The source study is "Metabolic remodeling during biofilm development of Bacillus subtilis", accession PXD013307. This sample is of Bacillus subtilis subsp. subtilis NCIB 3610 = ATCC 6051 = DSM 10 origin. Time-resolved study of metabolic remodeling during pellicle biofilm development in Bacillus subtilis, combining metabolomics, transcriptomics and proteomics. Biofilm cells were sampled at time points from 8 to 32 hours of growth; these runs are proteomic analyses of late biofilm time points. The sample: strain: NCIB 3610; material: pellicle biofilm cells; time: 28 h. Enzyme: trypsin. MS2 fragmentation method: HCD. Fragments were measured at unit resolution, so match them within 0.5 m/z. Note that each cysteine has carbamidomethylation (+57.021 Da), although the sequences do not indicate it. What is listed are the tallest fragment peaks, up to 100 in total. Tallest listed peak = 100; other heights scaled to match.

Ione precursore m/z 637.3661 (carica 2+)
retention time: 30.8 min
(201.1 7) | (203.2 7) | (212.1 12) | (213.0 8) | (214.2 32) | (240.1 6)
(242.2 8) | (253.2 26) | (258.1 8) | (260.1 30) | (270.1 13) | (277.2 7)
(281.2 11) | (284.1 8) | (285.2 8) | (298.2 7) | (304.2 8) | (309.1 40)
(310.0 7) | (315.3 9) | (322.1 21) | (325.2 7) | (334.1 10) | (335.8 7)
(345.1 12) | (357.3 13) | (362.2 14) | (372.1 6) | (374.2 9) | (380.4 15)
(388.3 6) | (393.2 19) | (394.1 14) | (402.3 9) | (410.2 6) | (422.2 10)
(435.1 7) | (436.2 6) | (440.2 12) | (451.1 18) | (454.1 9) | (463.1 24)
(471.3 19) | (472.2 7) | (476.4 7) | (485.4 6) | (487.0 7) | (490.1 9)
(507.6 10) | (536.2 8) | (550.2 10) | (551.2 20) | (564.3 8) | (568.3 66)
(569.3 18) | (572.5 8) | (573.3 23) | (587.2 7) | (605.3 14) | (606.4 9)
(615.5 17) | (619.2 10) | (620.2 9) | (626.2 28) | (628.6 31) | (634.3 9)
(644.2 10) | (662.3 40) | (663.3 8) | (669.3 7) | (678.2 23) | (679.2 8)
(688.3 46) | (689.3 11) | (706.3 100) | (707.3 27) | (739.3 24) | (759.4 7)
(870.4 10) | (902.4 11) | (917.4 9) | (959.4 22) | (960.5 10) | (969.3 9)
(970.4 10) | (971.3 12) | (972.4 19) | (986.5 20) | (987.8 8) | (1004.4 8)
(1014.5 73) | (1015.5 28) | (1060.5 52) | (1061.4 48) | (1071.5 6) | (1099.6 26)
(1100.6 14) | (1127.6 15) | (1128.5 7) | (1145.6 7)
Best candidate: LRSFTTPPNLK [99%]
Modifications: none
Protein match: Negative regulator of genetic competence ClpC/MecB (clpC, P37571)
Location: 404-414
Protein's organism: Bacillus subtilis
Order not fixed by the main ion series: L1-R2, F4-T5
Fragment annotation: 260.1 = y2, 374.2 = y3, 471.3 = y4, 568.3 = y5, 669.3 = y6, 917.4 = y8, 1004.4 = y9, 270.1 = b2, 357.3 = b3, 605.3 = b5, 706.3 = b6, 1014.5 = b9, 1127.6 = b10, 454.1 = y4-NH3, 253.2 = b2-NH3, 587.2 = b5-H2O, 688.3 = b6-H2O, 476.4 = a4, 986.5 = y9-H2O or a9, 628.6 = precursor-H2O^2, 472.2 = y4 M+1, 569.3 = y5 M+1, 707.3 = b6 M+1, 1015.5 = b9 M+1, 1128.5 = b10 M+1